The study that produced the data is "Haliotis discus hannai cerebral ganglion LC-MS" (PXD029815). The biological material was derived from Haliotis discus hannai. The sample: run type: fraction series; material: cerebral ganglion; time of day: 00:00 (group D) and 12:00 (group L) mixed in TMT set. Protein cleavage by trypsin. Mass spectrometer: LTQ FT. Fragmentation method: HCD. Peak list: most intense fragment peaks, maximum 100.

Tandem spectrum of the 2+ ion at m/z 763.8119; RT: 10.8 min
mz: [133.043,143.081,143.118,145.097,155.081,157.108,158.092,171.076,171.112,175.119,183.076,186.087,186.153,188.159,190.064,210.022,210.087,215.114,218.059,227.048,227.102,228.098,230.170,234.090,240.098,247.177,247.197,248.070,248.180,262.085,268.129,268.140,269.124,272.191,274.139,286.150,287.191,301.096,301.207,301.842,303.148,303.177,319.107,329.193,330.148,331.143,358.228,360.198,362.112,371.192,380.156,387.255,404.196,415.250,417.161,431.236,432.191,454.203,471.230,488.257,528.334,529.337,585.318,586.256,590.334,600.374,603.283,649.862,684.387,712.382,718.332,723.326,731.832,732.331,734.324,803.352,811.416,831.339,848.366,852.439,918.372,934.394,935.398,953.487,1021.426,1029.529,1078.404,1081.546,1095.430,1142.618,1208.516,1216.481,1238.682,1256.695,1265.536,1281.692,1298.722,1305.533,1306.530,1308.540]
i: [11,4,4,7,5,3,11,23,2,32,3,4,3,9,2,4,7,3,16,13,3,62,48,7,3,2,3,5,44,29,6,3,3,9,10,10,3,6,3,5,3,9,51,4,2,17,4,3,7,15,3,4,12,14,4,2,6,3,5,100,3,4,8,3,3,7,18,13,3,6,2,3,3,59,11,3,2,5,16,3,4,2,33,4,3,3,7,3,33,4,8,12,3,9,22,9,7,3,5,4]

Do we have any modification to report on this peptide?
Yes, record carbamidomethylation on C2 and carbamidomethylation on C5.

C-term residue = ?
Residue: arginine (R).

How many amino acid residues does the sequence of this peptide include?
Its length is 13 residues.

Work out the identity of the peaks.
ion	m/z
Imm-C(cam)	133.043
internal GL-CO	143.118
y1-H2O	157.108
y1-NH3	158.092
internal GL	171.112
y1	175.119
internal GQ	186.087
internal C[Carbamidomethyl]G-CO	190.064
internal C[Carbamidomethyl]G	218.059
a2	234.090
internal C[Carbamidomethyl]S	248.070
b2	262.085
y2-NH3	286.150
b3-H2O	301.096
y2	303.177
b3	319.107
internal C[Carbamidomethyl]GL	331.143
internal C[Carbamidomethyl]SN	362.112
a4	404.196
y3	431.236
b4	432.191
y4-NH3	471.230
y4	488.257
y5-NH3	586.256
y5	603.283
y6	734.324
y7-NH3	831.339
y7	848.366
y8-NH3	918.372
y8	935.398
y9-NH3	1078.404
y9	1095.430
y10	1208.516
y11	1265.536

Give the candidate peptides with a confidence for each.
TC[Carbamidomethyl]GLC[Carbamidomethyl]SNMDGQQR (prob. 0.99)

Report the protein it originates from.
Vitellogenin (Vg, A9ZQ48), residues 2246 to 2258.

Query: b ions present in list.
b2, b3 and b4.

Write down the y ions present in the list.
y1, y2, y3, y4, y5, y6, y7, y8, y9, y10 and y11.